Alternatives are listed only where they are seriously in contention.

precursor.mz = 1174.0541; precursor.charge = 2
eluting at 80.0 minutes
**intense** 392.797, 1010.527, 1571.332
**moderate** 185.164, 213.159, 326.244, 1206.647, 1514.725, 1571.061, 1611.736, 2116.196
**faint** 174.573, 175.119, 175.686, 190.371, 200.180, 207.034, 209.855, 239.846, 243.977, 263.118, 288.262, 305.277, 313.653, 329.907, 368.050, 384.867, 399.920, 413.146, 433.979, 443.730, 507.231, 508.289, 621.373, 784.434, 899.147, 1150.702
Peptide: VLIMDTC[Carbamidomethyl]EDM[Oxidation]IPEYLSFVR 0.90
Modified residues: carbamidomethylation on C7 and oxidation on M10; Calculated monoisotopic mass: 2346.0946 Da; Measured neutral mass: 2346.094 Da; Order not shown by the fragments: V1-L2, M4-C7, E8-I11, P12-E13, S16-V18
What each peak is:
  175.119 y1
  185.164 a2
  213.159 b2
  326.244 b3
  508.289 y4
  621.373 y5
  784.434 y6
  1010.527 y8
  1206.647 y10-CH4SO
  1514.725 y12

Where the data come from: The sample was obtained from Schistosoma mansoni. Experimental condition: material: esophageal fragment of adult worm; time: adult, 45 days after mouse infection. The proteins had been digested by trypsin. Data acquired on Q Exactive HF.